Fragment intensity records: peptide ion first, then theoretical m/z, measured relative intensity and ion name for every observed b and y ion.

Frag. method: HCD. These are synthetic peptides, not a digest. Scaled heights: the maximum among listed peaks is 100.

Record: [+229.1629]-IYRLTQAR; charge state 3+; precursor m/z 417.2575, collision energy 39
175.119 98 y1
238.135 2 y4^2+
246.156 27 y2
331.713 43 b3^2+
343.254 99 b1
372.727 5 y6^2+
374.215 49 y3
388.255 7 b4^2+
438.779 23 b5^2+
454.259 42 y7^2+
475.262 100 y4
502.808 35 b6^2+
506.318 46 b2
538.327 30 b7^2+
588.346 64 y5
876.550 2 b5

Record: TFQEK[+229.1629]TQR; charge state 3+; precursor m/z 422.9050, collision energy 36
175.119 33 y1
249.123 7 b2
303.178 6 y2
381.245 27 y4^2+
404.225 11 y3
445.766 48 y5^2+
509.796 100 y6^2+
583.330 26 y7^2+
761.483 1 y4
863.482 13 b5

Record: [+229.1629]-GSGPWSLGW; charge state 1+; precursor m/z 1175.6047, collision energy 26
287.192 3 b1
374.224 7 b2
431.245 10 b3
528.298 2 b4
714.377 30 b5
745.367 9 y6
801.409 61 b6
802.388 5 y7
889.420 2 y8
914.493 100 b7
971.515 56 b8

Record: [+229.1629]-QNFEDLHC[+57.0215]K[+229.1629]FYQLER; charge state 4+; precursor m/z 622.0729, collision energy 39
120.081 39 imm F
175.119 39 y1
304.162 4 y2
358.229 23 b1
417.246 7 y3
472.272 48 b2
503.933 27 y9^3+
541.627 5 y10^3+
544.285 6 b9^3+
545.304 12 y4
557.280 7 b7^2+
579.970 2 y11^3+
593.308 5 b10^3+
606.851 35 y7^2+
619.340 22 b3
647.662 4 b11^3+
686.866 100 y8^2+
690.349 5 b12^3+
708.367 15 y5
748.383 12 b4
755.395 36 y9^2+
811.937 8 y10^2+
863.410 85 b5
869.451 12 y11^2+
933.972 3 y12^2+
976.494 21 b6

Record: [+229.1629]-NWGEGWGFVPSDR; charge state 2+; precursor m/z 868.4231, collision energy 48
175.119 100 y1
290.146 8 y2
344.213 85 b1
377.178 4 y3
474.231 26 y4
530.292 13 b2
573.299 3 y5
587.314 11 b3
716.357 13 b4
720.367 1 y6
773.378 13 b5
777.389 3 y7
959.457 3 b6
1016.479 6 b7
1020.490 2 y9

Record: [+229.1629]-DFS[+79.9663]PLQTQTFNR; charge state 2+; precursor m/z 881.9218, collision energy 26
175.119 18 y1
289.162 4 y2
345.197 44 b1
436.230 5 y3
492.266 17 b2
537.278 9 y4
659.264 3 b3
665.337 6 y5
766.384 21 y6
869.401 7 b5
894.443 13 y7
997.459 5 b6
1104.580 100 y9
1418.646 5 y11
1588.725 2 b11

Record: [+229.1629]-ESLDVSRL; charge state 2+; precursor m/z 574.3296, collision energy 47
132.102 8 y1
288.203 5 y2
359.213 19 b1
375.235 5 y3
446.245 30 b2
474.303 29 y4
508.782 3 b7^2+
559.329 19 b3
589.330 3 y5
674.356 100 b4
773.424 8 b5
789.446 6 y7
860.456 7 b6

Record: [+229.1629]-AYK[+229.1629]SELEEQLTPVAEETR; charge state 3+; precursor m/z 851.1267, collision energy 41
175.119 36 y1
276.167 61 y2
301.207 27 b1
405.209 17 y3
411.268 15 b3^2+
454.784 5 b4^2+
464.271 10 b2
519.305 85 b5^2+
534.252 5 y4
575.847 34 b6^2+
605.289 18 y5
640.369 84 b7^2+
704.357 17 y6
704.890 87 b8^2+
768.919 100 b9^2+
801.410 92 y7
825.461 26 b10^2+
875.985 14 b11^2+
902.458 34 y8
1015.542 30 y9
1037.603 11 b5
1044.555 3 y16^2+
1126.086 4 y17^2+
1143.600 16 y10
1150.687 4 b6
1189.131 6 b17^2+
1272.643 13 y11
1279.730 6 b7
1401.686 5 y12
1408.772 9 b8
1514.770 5 y13
1730.844 5 y15

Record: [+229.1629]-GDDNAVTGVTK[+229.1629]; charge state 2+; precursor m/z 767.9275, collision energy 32
287.192 7 b1
376.276 44 y1
402.219 39 b2
477.323 49 y2
517.246 100 b3
576.392 10 y3
631.289 23 b4
633.413 39 y4
702.326 44 b5
734.461 73 y5
801.394 56 b6
833.529 26 y6
902.442 21 b7
904.567 16 y7
959.463 23 b8
1018.609 63 y8
1058.532 35 b9
1133.636 18 y9
1159.579 14 b10
1248.663 5 y10

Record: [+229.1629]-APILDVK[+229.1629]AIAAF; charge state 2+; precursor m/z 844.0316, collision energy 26
301.207 100 b1
398.260 2 b2
511.344 6 b3
598.394 16 b7^2+
624.428 9 b4
633.913 30 b8^2+
690.455 95 b9^2+
693.932 13 y11^2+
725.974 83 b10^2+
739.455 37 b5
761.492 99 b11^2+
838.524 5 b6
849.540 7 y6
948.608 25 y7
1063.635 4 y8
1176.719 3 y9
1386.856 22 y11

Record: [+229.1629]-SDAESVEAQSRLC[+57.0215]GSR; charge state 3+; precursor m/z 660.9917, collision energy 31
175.119 33 y1
262.151 2 y2
317.202 4 b1
319.172 8 y3
418.214 3 y7^2+
432.229 33 b2
479.203 8 y4
482.243 2 y8^2+
503.266 8 b3
517.762 100 y9^2+
592.287 13 y5
632.309 40 b4
675.333 32 y12^2+
695.344 16 b11^2+
719.341 31 b5
739.854 4 y13^2+
751.886 5 b12^2+
775.373 70 y14^2+
818.409 55 b6
831.901 10 b13^2+
832.886 15 y15^2+
860.412 12 b14^2+
903.928 43 b15^2+
947.452 65 b7
1018.489 19 b8
1146.548 20 b9
1163.559 5 y10

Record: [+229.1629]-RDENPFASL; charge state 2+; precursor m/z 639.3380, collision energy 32
132.102 5 y1
219.134 22 y2
290.171 3 y3
372.696 16 b4^2+
386.271 2 b1
421.222 34 b5^2+
494.756 78 b6^2+
501.298 9 b2
530.275 100 b7^2+
534.292 10 y5
573.791 49 b8^2+
648.335 2 y6
744.384 16 b4
988.505 8 b6
1059.542 10 b7
1146.574 2 b8

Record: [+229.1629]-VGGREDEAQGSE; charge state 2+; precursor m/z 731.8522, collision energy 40
148.060 24 y1
235.092 18 y2
292.114 2 y3
329.239 16 b1
420.173 3 y4
422.230 100 b6^2+
443.282 6 b3
486.751 30 b7^2+
522.270 12 b8^2+
586.299 28 b9^2+
614.810 16 b10^2+
658.326 11 b11^2+
728.425 2 b5
843.452 12 b6
972.495 12 b7
1043.532 7 b8
1077.444 4 y10
1134.466 23 y11
1171.590 4 b9
1228.612 2 b10